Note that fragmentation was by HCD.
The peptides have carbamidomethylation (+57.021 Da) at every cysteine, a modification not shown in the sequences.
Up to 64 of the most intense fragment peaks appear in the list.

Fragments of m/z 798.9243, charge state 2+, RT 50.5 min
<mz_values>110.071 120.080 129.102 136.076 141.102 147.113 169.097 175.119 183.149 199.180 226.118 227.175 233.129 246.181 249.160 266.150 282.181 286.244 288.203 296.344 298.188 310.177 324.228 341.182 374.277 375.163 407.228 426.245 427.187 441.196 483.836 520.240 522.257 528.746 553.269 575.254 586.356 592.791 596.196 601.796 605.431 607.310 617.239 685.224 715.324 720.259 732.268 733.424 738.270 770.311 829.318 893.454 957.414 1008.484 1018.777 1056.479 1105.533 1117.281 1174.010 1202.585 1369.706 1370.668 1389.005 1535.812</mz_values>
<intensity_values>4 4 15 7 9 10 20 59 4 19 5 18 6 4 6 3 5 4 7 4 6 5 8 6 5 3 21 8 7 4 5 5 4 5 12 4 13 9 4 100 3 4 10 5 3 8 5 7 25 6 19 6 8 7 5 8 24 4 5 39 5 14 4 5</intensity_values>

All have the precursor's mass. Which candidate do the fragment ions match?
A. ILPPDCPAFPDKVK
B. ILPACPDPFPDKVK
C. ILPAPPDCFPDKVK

ILPAPPDCFPDKVK, listed as C. The number of matched b and y ions is 8 for A, 10 for B and 14 for C.

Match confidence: 0.99
Marked peaks:
120.080: imm. F
129.102: y1-H2O+
141.102: int. PA-CO
147.113: y1+
169.097: int. PA
199.180: a2+
227.175: b2+
246.181: y2+
266.150: int. PAP
282.181: int. LPA
324.228: b3+
341.182: int. PDK
374.277: y3+
553.269: y9++
586.356: y5+
592.791: y10-H2O++
601.796: y10++
617.239: int. PPDCF
732.268: int. PDCFPD
733.424: y6+
893.454: y7+
1008.484: y8+
1105.533: y9+
1202.585: y10+
1370.668: y12+